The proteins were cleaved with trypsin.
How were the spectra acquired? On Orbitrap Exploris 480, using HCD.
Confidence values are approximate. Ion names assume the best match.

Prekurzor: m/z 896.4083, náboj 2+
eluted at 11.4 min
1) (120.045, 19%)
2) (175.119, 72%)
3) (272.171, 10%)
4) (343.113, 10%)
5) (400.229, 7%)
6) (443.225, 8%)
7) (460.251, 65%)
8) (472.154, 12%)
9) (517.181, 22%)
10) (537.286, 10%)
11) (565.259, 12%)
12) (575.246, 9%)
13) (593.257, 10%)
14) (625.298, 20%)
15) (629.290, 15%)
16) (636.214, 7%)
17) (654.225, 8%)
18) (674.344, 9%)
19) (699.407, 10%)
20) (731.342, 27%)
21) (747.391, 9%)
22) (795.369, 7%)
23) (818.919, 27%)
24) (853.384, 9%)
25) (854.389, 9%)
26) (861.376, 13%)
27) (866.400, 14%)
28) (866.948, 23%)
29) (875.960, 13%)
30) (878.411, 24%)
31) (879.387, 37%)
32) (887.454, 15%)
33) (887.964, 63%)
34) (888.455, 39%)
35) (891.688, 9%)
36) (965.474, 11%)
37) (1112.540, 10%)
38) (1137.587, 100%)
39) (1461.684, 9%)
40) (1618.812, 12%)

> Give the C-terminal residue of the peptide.
The residue is arginine (R).

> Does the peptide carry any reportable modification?
Nope.

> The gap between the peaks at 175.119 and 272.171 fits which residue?
Gap of 97.052 observed, consistent with residue mass 97.053 for proline (P).

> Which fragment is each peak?
y1 175.119, y2 272.171, y3 400.229, y4 537.286, y9++ 625.298, y5 674.344, y11++ 731.342, y13++ 795.369, y7 965.474, y8 1112.540, y11 1461.684

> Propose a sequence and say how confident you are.
1) MAGAPDHFQYHHQPR (secure, 99%)